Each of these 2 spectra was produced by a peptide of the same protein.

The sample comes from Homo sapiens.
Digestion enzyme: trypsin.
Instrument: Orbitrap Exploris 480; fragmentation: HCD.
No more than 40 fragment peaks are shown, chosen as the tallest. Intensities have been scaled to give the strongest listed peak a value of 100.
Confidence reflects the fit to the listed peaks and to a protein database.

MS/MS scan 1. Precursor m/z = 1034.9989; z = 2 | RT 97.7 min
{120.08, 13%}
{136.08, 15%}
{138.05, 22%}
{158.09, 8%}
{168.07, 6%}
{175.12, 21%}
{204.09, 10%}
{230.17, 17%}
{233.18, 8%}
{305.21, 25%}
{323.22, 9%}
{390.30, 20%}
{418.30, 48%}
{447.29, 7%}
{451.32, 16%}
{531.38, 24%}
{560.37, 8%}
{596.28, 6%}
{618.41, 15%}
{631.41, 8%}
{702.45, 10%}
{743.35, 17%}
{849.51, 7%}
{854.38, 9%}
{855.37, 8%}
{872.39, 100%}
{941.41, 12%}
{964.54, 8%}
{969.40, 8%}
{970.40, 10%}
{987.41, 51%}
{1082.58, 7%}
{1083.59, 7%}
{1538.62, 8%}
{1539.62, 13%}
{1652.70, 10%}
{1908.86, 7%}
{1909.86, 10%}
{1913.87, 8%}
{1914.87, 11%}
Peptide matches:
- [+304.2071]-LISWYDN[+0.9840]EFGYSNR	secure, 99%
Fragment matches: 120.08 [imm. F], 136.08 [imm. Y], 158.09 [y1-NH3], 175.12 [y1], 305.21 [cleaved tag], 390.30 [a1], 418.30 [b1], 531.38 [b2], 596.28 [y5], 618.41 [b3], 743.35 [y6], 854.38 [y7-H2O], 855.37 [y7-NH3], 872.39 [y7], 969.40 [y8-H2O], 970.40 [y8-NH3], 987.41 [y8], 1082.58 [b6], 1083.59 [b6 iso1], 1538.62 [y12], 1539.62 [y12 iso1]

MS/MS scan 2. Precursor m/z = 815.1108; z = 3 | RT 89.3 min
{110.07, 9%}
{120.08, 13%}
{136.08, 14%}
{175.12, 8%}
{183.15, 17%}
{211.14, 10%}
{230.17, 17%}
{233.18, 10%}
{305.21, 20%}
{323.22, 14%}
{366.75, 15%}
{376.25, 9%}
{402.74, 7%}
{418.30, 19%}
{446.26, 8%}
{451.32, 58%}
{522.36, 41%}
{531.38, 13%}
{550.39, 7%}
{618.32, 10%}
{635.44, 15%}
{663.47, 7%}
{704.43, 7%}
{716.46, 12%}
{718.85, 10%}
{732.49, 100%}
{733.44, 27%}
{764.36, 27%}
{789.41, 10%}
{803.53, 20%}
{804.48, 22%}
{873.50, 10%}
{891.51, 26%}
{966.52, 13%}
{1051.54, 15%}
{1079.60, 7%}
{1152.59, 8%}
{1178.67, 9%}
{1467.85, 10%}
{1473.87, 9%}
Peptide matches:
- [+304.2071]-IISN[+0.9840]ASC[+57.0215]TTNC[+57.0215]LAPLAK[+304.2071]	probable, 95%
Fragment matches: 183.15 [internal-PL-CO], 211.14 [internal-PL], 305.21 [cleaved tag], 366.75 [y4++], 418.30 [b1], 451.32 [y1], 522.36 [y2], 531.38 [b2], 635.44 [y3], 732.49 [y4], 733.44 [b4], 803.53 [y5], 804.48 [b5], 873.50 [b6-H2O], 891.51 [b6], 1051.54 [b7], 1152.59 [b8]

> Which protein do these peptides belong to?
Glyceraldehyde-3-phosphate dehydrogenase (GAPDH, P04406).

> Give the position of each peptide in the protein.
IISNASCTTNCLAPLAK (146-162), LISWYDNEFGYSNR (310-323).

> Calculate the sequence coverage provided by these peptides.
9% of the protein: 31 of 335 residues.